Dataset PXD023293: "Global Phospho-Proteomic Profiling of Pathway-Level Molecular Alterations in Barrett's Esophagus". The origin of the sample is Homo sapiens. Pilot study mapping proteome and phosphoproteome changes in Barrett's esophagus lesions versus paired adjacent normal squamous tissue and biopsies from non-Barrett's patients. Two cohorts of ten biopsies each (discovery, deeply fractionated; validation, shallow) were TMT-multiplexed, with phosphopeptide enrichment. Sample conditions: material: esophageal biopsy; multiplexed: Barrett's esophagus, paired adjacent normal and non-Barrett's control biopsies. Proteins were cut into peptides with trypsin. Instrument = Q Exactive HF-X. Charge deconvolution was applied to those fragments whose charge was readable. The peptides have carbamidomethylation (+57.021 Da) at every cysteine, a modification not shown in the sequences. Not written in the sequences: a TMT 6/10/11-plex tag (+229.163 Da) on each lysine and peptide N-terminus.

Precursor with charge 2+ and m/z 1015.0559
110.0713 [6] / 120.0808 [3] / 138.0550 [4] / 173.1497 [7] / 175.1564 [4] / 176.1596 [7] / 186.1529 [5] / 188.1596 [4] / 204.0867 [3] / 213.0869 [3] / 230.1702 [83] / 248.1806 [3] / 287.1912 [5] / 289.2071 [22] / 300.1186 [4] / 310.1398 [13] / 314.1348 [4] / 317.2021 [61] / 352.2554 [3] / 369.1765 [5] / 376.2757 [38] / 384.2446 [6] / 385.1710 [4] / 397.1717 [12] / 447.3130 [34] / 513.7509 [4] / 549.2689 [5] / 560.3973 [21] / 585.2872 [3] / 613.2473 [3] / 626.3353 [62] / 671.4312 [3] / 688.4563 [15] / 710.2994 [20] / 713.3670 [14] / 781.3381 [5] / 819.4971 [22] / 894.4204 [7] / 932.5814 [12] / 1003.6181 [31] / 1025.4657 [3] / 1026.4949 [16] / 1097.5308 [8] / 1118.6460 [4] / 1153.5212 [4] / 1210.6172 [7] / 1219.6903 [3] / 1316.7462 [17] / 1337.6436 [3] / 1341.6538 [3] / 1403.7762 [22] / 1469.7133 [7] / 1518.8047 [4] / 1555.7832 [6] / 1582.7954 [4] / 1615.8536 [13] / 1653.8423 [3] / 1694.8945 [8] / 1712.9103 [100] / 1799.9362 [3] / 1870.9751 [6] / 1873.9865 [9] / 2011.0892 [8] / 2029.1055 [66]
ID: SPPDSPTDALMQLAK, 99%
Monoisotopic mass: 2028.0967 Da | Precursor mass error: +0.3 ppm | Bond coverage: 14 of 14 | From protein: Isoform 2 of Talin-1 (TLN1, Q9Y490-2) | Location: 676-690 | Neutral mass: 2028.097 Da
Interpreted peaks:
- int(PD), 213.0869
- intact tag, 230.1702
- a1, 289.2071
- int(PDS), 300.1186
- int(PPD), 310.1398
- int(PTD), 314.1348
- b1, 317.2021
- y1, 376.2757
- int(PTDA), 385.1710
- int(PPDS), 397.1717
- y2, 447.3130
- y3, 560.3973
- int(PDSPTD), 613.2473
- b4, 626.3353
- y4-17, 671.4312
- y4, 688.4563
- b5, 713.3670
- y5, 819.4971
- y6, 932.5814
- y7, 1003.6181
- b8, 1026.4949
- b9, 1097.5308
- y8, 1118.6460
- b10, 1210.6172
- y9, 1219.6903
- y10, 1316.7462
- b11, 1341.6538
- y11, 1403.7762
- b12, 1469.7133
- y12, 1518.8047
- b13, 1582.7954
- y13, 1615.8536
- b14, 1653.8423
- y14-18, 1694.8945
- y14, 1712.9103
- precursor, 2029.1055